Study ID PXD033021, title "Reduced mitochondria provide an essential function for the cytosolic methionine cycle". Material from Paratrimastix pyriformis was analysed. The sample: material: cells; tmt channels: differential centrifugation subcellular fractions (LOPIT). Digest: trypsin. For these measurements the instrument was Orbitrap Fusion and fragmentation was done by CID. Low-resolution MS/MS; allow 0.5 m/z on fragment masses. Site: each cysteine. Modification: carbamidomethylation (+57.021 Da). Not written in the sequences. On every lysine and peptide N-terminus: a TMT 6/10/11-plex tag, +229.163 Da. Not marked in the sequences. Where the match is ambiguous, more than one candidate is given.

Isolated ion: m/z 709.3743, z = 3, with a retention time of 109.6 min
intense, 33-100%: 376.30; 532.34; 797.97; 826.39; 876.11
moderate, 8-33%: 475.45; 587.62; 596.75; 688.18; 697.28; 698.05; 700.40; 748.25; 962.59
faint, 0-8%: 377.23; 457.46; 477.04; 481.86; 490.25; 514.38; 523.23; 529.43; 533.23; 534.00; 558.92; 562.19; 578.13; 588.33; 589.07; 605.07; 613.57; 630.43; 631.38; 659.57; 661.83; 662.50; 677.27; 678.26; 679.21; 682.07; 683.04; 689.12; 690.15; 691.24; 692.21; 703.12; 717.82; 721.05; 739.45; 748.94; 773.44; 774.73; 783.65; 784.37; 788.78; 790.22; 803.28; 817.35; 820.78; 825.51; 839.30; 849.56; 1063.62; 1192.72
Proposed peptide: VM(+15.99)NQMLTEMDGVGVK (prob. 0.65); VMNQM(+15.99)LTEMDGVGVK (prob. 0.35)
The site of the modification is ambiguous.
Organism: Paratrimastix pyriformis
Peak assignments for the leading candidate:
376.30 y1
377.23 y1 isotope
475.45 y2
596.75 b8^2
631.38 y4
700.40 b4-H2O
748.25 b11^2
797.97 b12^2
826.39 b13^2 or y13^2
849.56 b5
876.11 b14^2
962.59 b6
1192.72 b8